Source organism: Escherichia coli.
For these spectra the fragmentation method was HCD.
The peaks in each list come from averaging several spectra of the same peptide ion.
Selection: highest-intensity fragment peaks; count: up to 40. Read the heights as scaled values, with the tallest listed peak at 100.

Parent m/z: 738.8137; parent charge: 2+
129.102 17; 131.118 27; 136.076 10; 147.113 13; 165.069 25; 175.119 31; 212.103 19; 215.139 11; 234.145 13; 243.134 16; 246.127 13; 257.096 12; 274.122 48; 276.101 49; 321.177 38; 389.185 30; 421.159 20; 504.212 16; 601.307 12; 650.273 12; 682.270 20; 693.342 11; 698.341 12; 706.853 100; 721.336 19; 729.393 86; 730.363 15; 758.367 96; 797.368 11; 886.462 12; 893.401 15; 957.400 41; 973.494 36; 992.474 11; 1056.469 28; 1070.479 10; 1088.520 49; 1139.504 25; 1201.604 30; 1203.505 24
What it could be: {"LC[+57.0215]M[+15.9949]VC[+57.0215]EM[+15.9949]TVSSK": "firm, 99%"}
Modified residues: carbamidomethylation on C2, oxidation on M3, carbamidomethylation on C5 and oxidation on M7 | Monoisotopic mass: 1475.6128 Da | Intensity explained: 32% | Bonds covered: 8 of 11 | Protein match: Ribonuclease R (rnr, P21499) | Position in protein: 351-362 | Residues the ladder does not order: E6-V9
Fragment assignments:
129.102 17 = y1-H2O; 131.118 27 = unassigned; 136.076 10 = unassigned; 147.113 13 = y1; 165.069 25 = unassigned; 175.119 31 = unassigned; 212.103 19 = unassigned; 215.139 11 = unassigned; 234.145 13 = y2; 243.134 16 = unassigned; 246.127 13 = a2; 257.096 12 = unassigned; 274.122 48 = b2; 276.101 49 = unassigned; 321.177 38 = y3; 389.185 30 = unassigned; 421.159 20 = b3; 504.212 16 = unassigned; 601.307 12 = unassigned; 650.273 12 = y11-CH4SO++; 682.270 20 = y11++; 693.342 11 = unassigned; 698.341 12 = unassigned; 706.853 100 = unassigned; 721.336 19 = unassigned; 729.393 86 = unassigned; 730.363 15 = unassigned; 758.367 96 = unassigned; 797.368 11 = y7; 886.462 12 = unassigned; 893.401 15 = y8-CH4SO; 957.400 41 = y8; 973.494 36 = unassigned; 992.474 11 = y9-CH4SO; 1056.469 28 = y9; 1070.479 10 = unassigned; 1088.520 49 = unassigned; 1139.504 25 = y10-CH4SO; 1201.604 30 = unassigned; 1203.505 24 = y10